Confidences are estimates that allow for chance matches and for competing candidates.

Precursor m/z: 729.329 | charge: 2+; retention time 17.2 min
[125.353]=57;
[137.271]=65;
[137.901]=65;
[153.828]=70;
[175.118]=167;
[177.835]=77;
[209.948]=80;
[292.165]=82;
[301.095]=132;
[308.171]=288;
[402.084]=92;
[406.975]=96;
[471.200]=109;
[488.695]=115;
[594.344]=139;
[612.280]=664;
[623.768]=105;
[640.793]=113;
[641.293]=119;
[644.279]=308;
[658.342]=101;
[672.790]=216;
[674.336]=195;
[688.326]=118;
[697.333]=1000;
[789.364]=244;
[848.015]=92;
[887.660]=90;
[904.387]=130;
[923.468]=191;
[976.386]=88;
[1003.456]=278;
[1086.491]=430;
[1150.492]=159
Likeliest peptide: LGHM[+15.9949]VDDKM[+31.9898]HAR [0.85]
Theoretical neutral mass: 1456.6551 Da
Explained intensity: 69%
Bond coverage: 8 of 11
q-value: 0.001
Measured neutral mass: 1456.643 Da
Order not fixed by the main ion series: K8-A11
Ions assigned: 175.118 y1 | 308.171 b3 | 612.280 y10-CH4SO++ | 640.793 y11-CH4SO++ | 641.293 y11-CH4SO++ iso1 | 644.279 y10++ | 672.790 y11++ | 674.336 y5 | 697.333 precursor-CH4SO++ | 789.364 y6 | 904.387 y7 | 1003.456 y8 | 1086.491 y9-CH4SO | 1150.492 y9

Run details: Derived from Flavobacterium johnsoniae UW101. Recorded for this sample: strain: UW101; material: soluble fraction; extract: SDS-PAGE gel bands, trypsin digest. Proteolytic enzyme: trypsin. Data were collected on Orbitrap Fusion Lumos.